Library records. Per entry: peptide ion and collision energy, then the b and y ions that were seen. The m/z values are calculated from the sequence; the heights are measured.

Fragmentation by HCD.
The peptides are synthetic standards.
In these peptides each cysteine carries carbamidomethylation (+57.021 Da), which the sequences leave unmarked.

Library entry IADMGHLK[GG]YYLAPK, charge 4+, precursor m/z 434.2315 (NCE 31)
1306.625,3 [b10]
1109.635,3 [y8]
996.551,3 [y7]
980.498,2 [b8]
775.395,15 [y12(2+)]
754.413,16 [y6]
738.360,2 [b7]
717.882,20 [y11(2+)]
653.816,1 [b10(2+)]
652.362,18 [y10(2+)]
625.276,7 [b6]
623.851,15 [y9(2+)]
591.350,11 [y5]
572.284,1 [b9(2+)]
490.753,2 [b8(2+)]
428.287,22 [y4]
315.203,41 [y3]
300.155,3 [b3]
244.166,100 [y2]
214.647,1 [y4(2+)]
185.128,16 [b2]
147.113,16 [y1]

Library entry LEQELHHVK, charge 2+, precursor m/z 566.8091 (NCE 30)
1019.527,28 [y8]
986.505,29 [b8]
890.484,100 [y7]
887.437,36 [b7]
762.426,65 [y6]
750.378,25 [b6]
633.383,43 [y5]
613.319,9 [b5]
520.299,62 [y4]
510.267,69 [y8(2+)]
500.235,24 [b4]
493.756,7 [b8(2+)]
445.746,64 [y7(2+)]
444.222,15 [b7(2+)]
383.240,63 [y3]
371.193,27 [b3]
246.181,34 [y2]
243.134,72 [b2]
147.113,40 [y1]

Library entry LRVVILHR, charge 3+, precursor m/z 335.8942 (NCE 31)
694.497,3 [b6]
637.414,1 [y5]
581.413,38 [b5]
538.346,24 [y4]
468.329,100 [b4]
446.796,3 [y7(2+)]
425.262,100 [y3]
369.261,50 [b3]
312.178,84 [y2]
270.192,35 [b2]
269.677,1 [y4(2+)]
234.668,1 [b4(2+)]
213.135,10 [y3(2+)]
185.134,1 [b3(2+)]
175.119,69 [y1]
156.593,14 [y2(2+)]

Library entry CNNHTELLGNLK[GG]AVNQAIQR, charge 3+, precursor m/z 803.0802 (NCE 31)
1425.792,2 [y12]
1266.590,18 [b11]
1254.728,3 [y10]
1153.505,19 [b10]
1141.644,22 [y9]
1039.463,11 [b9]
1010.058,2 [y17(2+)]
982.441,25 [b8]
960.971,1 [b16(2+)]
899.506,100 [y8]
869.357,24 [b7]
839.920,4 [b14(2+)]
828.469,52 [y7]
790.386,4 [b13(2+)]
769.942,2 [y13(2+)]
756.273,12 [b6]
754.867,6 [b12(2+)]
729.400,57 [y6]
713.400,5 [y12(2+)]
684.889,3 [y11(2+)]
633.798,7 [b11(2+)]
627.867,9 [y10(2+)]
627.230,5 [b5]
615.357,16 [y5]
577.256,9 [b10(2+)]
571.325,17 [y9(2+)]
526.183,5 [b4]
520.235,6 [b9(2+)]
491.724,3 [b8(2+)]
487.299,18 [y4]
435.182,4 [b7(2+)]
416.262,10 [y3]
389.124,3 [b3]
303.178,14 [y2]
275.081,4 [b2]
175.119,11 [y1]

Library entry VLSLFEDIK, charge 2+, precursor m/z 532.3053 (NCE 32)
964.535,16 [y8]
851.451,100 [y7]
764.419,13 [y6]
651.335,27 [y5]
504.266,10 [y4]
375.224,10 [y3]
300.192,8 [b3]
260.197,24 [y2]
213.160,39 [b2]
147.113,11 [y1]

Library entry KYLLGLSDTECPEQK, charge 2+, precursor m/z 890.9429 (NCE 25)
1506.714,5 [b13]
1489.720,5 [y13]
1376.636,10 [y12]
1280.619,8 [b11]
1263.552,21 [y11]
1206.531,5 [y10]
1120.589,5 [b10]
1093.447,13 [y9]
1006.415,5 [y8]
890.498,100 [b8]
775.471,3 [b7]
688.439,8 [b6]
661.297,5 [y5]
518.334,8 [b4]
501.267,10 [y4]
405.250,5 [b3]
292.166,3 [b2]
275.171,5 [y2]

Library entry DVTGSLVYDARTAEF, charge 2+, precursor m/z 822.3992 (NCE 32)
1429.696,12 [y13]
1349.670,4 [b13]
1328.648,24 [y12]
1278.632,2 [b12]
1271.627,14 [y11]
1184.595,29 [y10]
1177.585,4 [b11]
1071.510,79 [y9]
972.442,100 [y8]
809.379,35 [y7]
694.352,87 [y6]
672.356,4 [b7]
623.315,10 [y5]
573.288,13 [b6]
460.204,13 [b5]
373.172,9 [b4]
316.150,15 [b3]
295.129,2 [y2]
215.103,41 [b2]
166.086,8 [y1]

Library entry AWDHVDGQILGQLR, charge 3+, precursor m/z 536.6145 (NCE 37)
1022.469,6 [b9]
909.385,39 [b8]
781.326,11 [b7]
724.305,10 [b6]
699.451,16 [y6]
609.278,16 [b5]
586.367,76 [y5]
510.210,14 [b4]
473.283,100 [y4]
416.262,6 [y3]
293.687,1 [y5(2+)]
288.203,4 [y2]
258.124,4 [b2]
175.119,13 [y1]

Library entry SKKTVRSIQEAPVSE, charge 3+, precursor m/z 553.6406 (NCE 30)
1228.701,9 [b11]
1028.621,2 [b9]
900.562,2 [b8]
756.431,16 [b14(2+)]
712.915,73 [b13(2+)]
663.380,49 [b12(2+)]
614.854,100 [b11(2+)]
579.336,17 [b10(2+)]
514.814,4 [b9(2+)]
431.214,5 [y4]
344.229,2 [b3]
235.092,86 [y2]
216.134,6 [b2]
148.060,52 [y1]

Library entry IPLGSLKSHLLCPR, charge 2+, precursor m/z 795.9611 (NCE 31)
1477.831,2 [y13]
1380.778,13 [y12]
1319.750,2 [b12]
1267.694,15 [y11]
1210.672,5 [y10]
1159.720,3 [b11]
1123.641,7 [y9]
1046.636,4 [b10]
1010.556,22 [y8]
933.552,3 [b9]
882.461,36 [y7]
795.429,16 [y6]
739.419,100 [y13(2+)]
709.461,7 [b7]
690.893,11 [y12(2+)]
660.379,1 [b12(2+)]
658.370,10 [y5]
634.351,20 [y11(2+)]
605.840,3 [y10(2+)]
581.366,4 [b6]
562.324,3 [y9(2+)]
545.286,10 [y4]
505.782,2 [y8(2+)]
468.282,10 [b5]
432.202,12 [y3]
381.250,5 [b4]
324.228,2 [b3]
272.172,10 [y2]
211.144,20 [b2]
175.119,4 [y1]

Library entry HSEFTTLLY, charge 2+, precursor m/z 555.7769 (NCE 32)
929.473,15 [b8]
816.389,100 [b7]
703.305,81 [b6]
602.257,14 [b5]
501.209,18 [b4]
354.141,12 [b3]
295.165,50 [y2]
225.098,13 [b2]
182.081,95 [y1]

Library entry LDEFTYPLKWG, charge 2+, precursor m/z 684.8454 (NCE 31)
1255.599,11 [y10]
1140.572,11 [y9]
1011.530,19 [y8]
864.461,21 [y7]
769.340,8 [b6]
763.414,39 [y6]
606.277,9 [b5]
600.350,100 [y5]
505.229,11 [b4]
503.298,11 [y4]
390.214,38 [y3]
358.161,44 [b3]
262.119,29 [y2]
229.118,67 [b2]

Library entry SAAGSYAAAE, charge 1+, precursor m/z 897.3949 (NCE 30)
679.305,83 [b8]
608.267,100 [b7]
537.230,93 [b6]
524.235,33 [y5]
374.167,60 [b5]
287.135,97 [b4]
230.114,57 [b3]
219.098,43 [y2]
159.076,47 [b2]
148.060,27 [y1]